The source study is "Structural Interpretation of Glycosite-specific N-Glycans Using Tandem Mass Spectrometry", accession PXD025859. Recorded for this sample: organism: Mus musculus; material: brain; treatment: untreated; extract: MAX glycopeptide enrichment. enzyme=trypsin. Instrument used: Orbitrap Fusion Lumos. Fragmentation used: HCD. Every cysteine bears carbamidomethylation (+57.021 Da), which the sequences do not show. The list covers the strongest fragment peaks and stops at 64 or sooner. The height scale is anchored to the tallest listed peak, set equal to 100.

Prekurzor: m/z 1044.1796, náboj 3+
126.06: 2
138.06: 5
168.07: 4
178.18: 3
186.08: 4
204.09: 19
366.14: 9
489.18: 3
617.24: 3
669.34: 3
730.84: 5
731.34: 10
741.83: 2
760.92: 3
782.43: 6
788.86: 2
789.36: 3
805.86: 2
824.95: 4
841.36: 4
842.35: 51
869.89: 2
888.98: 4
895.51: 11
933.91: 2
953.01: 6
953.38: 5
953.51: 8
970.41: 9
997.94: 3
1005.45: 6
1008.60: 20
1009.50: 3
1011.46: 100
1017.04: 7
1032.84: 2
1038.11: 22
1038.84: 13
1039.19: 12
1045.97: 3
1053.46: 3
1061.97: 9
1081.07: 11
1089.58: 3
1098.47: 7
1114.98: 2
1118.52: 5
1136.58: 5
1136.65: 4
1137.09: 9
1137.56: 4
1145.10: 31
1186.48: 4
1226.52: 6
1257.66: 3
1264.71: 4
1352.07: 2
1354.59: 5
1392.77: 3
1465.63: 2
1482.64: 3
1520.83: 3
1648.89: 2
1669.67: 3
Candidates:
- RQQQQLLIQQQQQQQQQQPQQN[+0.9840]HMS, 90%
Chemical formula: C127H208N46O45S
Monoisotopic mass: 3129.5122 Da
Matched intensity: 52%
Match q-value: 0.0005
Protein: Protein lin-7 homolog A (Lin7a, Q8JZS0)
Location: 209-233
Organism: Mus musculus
Measured neutral mass: 3129.517 Da
Residues whose order the peaks leave open: R1-Q5, P19-Q20, N22-S25
What each peak is: 489.18: y(4) | 617.24: y(5) | 669.34: b(5) | 741.83: y(12)²⁺ | 760.92: b(12)²⁺ | 782.43: b(6) | 805.86: y(13)²⁺ | 824.95: b(13)²⁺ | 842.35: y(7) | 869.89: y(14)²⁺ | 888.98: b(14)²⁺ | 895.51: b(7) | 933.91: y(15)²⁺ | 953.01: b(15)²⁺ | 953.38: y(8)-NH3 | 953.51: b(15)²⁺+i | 970.41: y(8) | 997.94: y(16)²⁺ | 1008.60: b(8) | 1017.04: b(16)²⁺ | 1053.46: y(17)-NH3²⁺ | 1061.97: y(17)²⁺ | 1081.07: b(17)²⁺ | 1098.47: y(9) | 1118.52: y(18)²⁺ | 1136.58: b(18)-NH3²⁺ | 1136.65: b(9) | 1137.09: b(18)-NH3²⁺+i | 1145.10: b(18)²⁺ | 1226.52: y(10) | 1257.66: b(20)²⁺ | 1264.71: b(10) | 1354.59: y(11) | 1392.77: b(11) | 1465.63: y(12)-NH3 | 1482.64: y(12) | 1520.83: b(12) | 1648.89: b(13)